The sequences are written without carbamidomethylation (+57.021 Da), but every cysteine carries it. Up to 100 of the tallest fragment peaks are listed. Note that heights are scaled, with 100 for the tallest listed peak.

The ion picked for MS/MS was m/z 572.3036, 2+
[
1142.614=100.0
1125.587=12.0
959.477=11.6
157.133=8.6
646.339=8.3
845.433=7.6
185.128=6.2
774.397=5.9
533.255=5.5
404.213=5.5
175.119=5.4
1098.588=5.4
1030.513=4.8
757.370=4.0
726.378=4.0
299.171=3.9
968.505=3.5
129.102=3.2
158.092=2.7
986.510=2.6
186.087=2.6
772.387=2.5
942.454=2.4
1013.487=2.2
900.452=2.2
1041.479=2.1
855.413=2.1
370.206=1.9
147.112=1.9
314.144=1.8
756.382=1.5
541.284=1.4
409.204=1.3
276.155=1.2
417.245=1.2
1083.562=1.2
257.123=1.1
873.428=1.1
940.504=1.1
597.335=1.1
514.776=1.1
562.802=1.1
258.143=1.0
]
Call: LANAQLEGAEK, 99%
Elemental formula: C48H82N14O18
Monoisotopic mass: 1142.5932 Da
Matched intensity: 36%
Cleavages seen: 9 of 10
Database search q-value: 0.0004
Neutral mass: 1142.593 Da
Order taken from the database: G8-A9
Explained peaks: [(959.48, "y9"), (157.13, "a2"), (646.34, "y6"), (845.43, "y8"), (185.13, "b2"), (774.40, "y7"), (533.26, "y5"), (404.21, "y4"), (1030.51, "y10"), (757.37, "y7-NH3"), (299.17, "b3"), (129.10, "y1-H2O"), (942.45, "y9-NH3"), (1013.49, "y10-NH3"), (370.21, "b4"), (147.11, "y1"), (314.14, "int(NAQ)"), (756.38, "y7-H2O"), (276.16, "y2"), (257.12, "int(ANA)"), (258.14, "y2-H2O")]

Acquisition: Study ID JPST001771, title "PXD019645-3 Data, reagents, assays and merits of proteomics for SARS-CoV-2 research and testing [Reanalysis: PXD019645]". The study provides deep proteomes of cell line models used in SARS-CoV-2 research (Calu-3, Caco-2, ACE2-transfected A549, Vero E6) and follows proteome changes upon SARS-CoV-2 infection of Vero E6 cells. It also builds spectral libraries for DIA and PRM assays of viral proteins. Digestion protease: trypsin. MS used: Orbitrap Fusion Lumos.